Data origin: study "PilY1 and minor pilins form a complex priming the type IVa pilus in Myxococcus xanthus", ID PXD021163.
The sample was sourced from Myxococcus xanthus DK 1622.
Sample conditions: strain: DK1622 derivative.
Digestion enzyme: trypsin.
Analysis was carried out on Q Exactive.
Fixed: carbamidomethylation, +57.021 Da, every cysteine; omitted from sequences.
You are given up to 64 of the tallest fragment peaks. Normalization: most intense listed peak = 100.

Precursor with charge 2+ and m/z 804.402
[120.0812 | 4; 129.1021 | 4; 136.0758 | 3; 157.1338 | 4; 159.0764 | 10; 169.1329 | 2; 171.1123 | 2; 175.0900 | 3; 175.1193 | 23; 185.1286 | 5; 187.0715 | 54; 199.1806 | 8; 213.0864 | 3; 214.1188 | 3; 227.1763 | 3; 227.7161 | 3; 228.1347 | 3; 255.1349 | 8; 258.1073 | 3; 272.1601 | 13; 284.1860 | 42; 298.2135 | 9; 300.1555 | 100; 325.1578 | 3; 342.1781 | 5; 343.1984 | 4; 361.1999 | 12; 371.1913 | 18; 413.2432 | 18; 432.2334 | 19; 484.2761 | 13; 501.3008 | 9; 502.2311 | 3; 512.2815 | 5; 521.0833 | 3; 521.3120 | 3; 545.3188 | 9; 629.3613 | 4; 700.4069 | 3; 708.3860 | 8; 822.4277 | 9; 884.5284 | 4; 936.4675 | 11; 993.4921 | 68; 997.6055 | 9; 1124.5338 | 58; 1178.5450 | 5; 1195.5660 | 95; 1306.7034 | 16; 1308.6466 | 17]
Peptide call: DALIAMGNNYIAWR
Match confidence: 99%
Modifications: none
Backbone bonds with an ion: 12 of 13
Taxon: Myxococcus xanthus
Interpreted peaks:
* 136.0758 = imm. Y
* 157.1338 = AL-CO internal
* 159.0764 = a2
* 175.1193 = y1
* 185.1286 = AL internal
* 187.0715 = b2
* 199.1806 = LI-CO internal
* 227.1763 = LI internal
* 272.1601 = a3
* 298.2135 = ALI internal
* 300.1555 = b3
* 361.1999 = y2
* 413.2432 = b4
* 432.2334 = y3
* 484.2761 = b5
* 545.3188 = y4
* 708.3860 = y5
* 822.4277 = y6
* 936.4675 = y7
* 993.4921 = y8
* 1124.5338 = y9
* 1178.5450 = y10-NH3
* 1195.5660 = y10
* 1308.6466 = y11